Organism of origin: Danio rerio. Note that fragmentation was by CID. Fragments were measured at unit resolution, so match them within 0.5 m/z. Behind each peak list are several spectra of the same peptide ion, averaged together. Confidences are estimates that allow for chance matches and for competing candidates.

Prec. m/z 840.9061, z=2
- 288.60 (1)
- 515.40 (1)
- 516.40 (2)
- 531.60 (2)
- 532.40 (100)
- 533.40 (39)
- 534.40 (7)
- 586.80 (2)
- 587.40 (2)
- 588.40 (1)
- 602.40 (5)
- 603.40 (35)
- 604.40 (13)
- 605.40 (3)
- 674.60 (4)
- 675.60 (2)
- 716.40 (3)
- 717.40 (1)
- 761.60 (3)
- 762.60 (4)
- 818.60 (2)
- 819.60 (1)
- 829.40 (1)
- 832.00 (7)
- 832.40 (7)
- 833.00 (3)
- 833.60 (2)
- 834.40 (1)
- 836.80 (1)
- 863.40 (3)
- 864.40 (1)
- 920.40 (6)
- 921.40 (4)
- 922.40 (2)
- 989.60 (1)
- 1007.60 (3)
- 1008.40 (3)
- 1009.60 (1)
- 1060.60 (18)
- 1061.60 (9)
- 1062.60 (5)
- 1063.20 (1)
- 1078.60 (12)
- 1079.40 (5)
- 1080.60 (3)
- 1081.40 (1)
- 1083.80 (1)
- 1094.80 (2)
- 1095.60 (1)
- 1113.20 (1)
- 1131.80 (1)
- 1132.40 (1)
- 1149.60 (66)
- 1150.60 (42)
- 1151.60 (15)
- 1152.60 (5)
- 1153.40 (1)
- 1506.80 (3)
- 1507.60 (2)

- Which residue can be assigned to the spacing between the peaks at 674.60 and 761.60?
  The observed gap, 87.00, agrees with the residue mass of serine (S), 87.03.

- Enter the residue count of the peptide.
  The peptide is 16 residues long.

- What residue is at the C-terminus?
  The residue is arginine (R).

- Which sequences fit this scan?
  1. [Acetyl]-GDAVMAEFGSAAPFLR | firm, 99%

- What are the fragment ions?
  m/z 532.40: y4
m/z 533.40: y4 isotope
m/z 603.40: y5
m/z 604.40: y5 isotope
m/z 674.60: y6
m/z 675.60: y6 isotope
m/z 716.40: b7
m/z 717.40: b7 isotope
m/z 761.60: y7
m/z 818.60: y8
m/z 819.60: y8 isotope
m/z 832.00: precursor-H2O²⁺
m/z 863.40: b8
m/z 864.40: b8 isotope
m/z 920.40: b9
m/z 921.40: b9 isotope
m/z 1007.60: b10
m/z 1060.60: b11-H2O
m/z 1061.60: b11-H2O isotope
m/z 1078.60: b11
m/z 1079.40: b11 isotope
m/z 1149.60: b12
m/z 1150.60: b12 isotope
m/z 1506.80: b15

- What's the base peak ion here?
  The peak at m/z 532.40 comes from y4, that is, the last 4 residues (PFLR), charge 1+.